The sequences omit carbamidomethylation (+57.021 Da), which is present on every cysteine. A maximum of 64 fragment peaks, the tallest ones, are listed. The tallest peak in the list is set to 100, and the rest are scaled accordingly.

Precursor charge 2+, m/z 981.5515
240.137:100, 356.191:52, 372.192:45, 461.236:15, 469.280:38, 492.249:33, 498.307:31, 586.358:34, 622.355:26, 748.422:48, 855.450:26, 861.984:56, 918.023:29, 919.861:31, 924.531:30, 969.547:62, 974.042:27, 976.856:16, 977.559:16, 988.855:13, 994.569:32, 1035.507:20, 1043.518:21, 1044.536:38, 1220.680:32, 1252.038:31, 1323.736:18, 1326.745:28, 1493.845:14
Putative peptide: LQNLGITDIHLGTPDKVK (confidence 0.90)
PTMs: none
Theoretical neutral mass: 1961.0946 Da
Error: -3.1 ppm
Explained intensity: 26%
Bond coverage: 6 of 17
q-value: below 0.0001
Protein: 3-deoxy-D-manno-octulosonate 8-phosphate phosphatase (KDO 8-P phosphatase) (SAMN05444388_11029, A0A1M5SK92)
Ion assignments: b(3)+ at 356.191; b(4)+ at 469.280; y(5)+ at 586.358; b(6)-NH3+ at 622.355; b(8)+ at 855.450; y(9)-NH3+ at 977.559; y(9)+ at 994.569; y(12)+ at 1323.736; y(14)+ at 1493.845

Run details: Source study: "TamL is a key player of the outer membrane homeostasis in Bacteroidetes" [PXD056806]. This one is from Flavobacterium johnsoniae. Experimental condition: medium: CYE medium. Enzyme: trypsin. Run on timsTOF Pro.